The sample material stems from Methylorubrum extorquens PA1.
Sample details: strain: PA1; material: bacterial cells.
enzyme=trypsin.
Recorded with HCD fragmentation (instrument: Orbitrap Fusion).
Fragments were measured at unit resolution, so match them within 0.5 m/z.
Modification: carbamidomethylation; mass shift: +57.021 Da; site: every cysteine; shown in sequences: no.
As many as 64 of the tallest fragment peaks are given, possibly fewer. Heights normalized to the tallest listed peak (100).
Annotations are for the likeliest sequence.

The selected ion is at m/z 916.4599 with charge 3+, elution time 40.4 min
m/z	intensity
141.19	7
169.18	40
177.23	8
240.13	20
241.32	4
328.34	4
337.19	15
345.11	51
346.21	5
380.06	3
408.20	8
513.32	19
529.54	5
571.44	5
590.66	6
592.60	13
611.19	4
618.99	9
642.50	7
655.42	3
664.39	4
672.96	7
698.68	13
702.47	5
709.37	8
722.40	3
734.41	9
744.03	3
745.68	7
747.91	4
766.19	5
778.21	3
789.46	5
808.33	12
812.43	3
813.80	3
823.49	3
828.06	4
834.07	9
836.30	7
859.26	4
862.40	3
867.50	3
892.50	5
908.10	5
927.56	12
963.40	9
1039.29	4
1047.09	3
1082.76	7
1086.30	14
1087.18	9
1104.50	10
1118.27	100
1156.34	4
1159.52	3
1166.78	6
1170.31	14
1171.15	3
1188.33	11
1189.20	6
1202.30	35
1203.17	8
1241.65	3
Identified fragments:
177.23 y2 +AS
345.11 y4 +PA
513.32 y6 +PA
655.42 y8 +AA
823.49 y10 +PA
744.03 b14^2
808.33 b15^2 +Q
927.56 b18^2 +PAA
618.99 b18^3
963.40 b19^2 +A
1047.09 b21^2 +PA
698.68 b21^3
1082.76 b22^2 +A
1118.27 b23^2 +A
1166.78 b24^2 +P
1202.30 b25^2 +A
141.19 b2-18
Best match: TGAPRRPGM[Oxidation]PSFSQQPAAAPAAAPAPAAS (prob. 90%)
Mods: oxidation on M9
Theoretical neutral mass: 2746.3609 Da
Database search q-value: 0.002
Source protein: Small ribosomal subunit protein bS21 (rpsU, A0A2N9ALY4)
Residues: 80-108
Precursor neutral mass: 2746.358 Da
Stretches of unproven order: T1-Q14, P16-A18, P20-A21, P26-A27, A28-S29